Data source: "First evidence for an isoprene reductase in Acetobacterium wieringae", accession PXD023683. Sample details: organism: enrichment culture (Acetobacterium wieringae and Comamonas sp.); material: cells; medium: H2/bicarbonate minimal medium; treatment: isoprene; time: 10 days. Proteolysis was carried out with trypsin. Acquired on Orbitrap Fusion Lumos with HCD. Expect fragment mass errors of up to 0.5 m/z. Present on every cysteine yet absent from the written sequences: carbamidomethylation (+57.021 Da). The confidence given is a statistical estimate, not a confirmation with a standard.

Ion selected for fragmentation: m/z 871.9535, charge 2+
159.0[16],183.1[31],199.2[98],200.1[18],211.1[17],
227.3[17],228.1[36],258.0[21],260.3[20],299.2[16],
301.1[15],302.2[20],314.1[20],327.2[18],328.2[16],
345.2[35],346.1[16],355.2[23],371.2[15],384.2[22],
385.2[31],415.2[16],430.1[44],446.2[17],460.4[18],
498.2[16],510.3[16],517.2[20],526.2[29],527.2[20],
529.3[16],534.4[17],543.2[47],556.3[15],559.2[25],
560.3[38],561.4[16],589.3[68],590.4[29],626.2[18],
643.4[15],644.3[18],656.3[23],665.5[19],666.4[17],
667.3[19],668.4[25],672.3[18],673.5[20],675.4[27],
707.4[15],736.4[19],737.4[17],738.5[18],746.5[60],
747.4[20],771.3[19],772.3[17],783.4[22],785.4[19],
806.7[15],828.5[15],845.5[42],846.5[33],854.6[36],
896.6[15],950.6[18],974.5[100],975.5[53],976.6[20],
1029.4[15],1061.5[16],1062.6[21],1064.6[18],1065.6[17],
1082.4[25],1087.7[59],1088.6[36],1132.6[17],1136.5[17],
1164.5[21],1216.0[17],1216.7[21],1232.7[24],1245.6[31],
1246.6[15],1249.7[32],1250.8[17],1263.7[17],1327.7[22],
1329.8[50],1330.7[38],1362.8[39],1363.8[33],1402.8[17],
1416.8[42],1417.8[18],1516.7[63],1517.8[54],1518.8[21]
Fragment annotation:
260.3  y2 +LK
446.2  y3 +W
560.3  y4 +N
675.4  y5 +D
746.5  y6 +A
845.5  y7 +V
974.5  y8 +E
1087.7  y9 +I
1516.7  y13
227.3  b2 +II
656.3  b6
1327.7  y11-17
510.3  b5-18
199.2  a2
371.2  a4
159.0  imm W
561.4  y4 isotope
747.4  y6 isotope
975.5  y8 isotope
1088.6  y9 isotope
1517.8  y13 isotope
Call: IIN[Deamidated]GEQIEVADNWLK
Match probability: 70%
Other contenders: IINGEQ[Deamidated]IEVADNWLK (30%)
Positional isomers that this scan does not fully resolve.
Precursor neutral mass: 1741.892 Da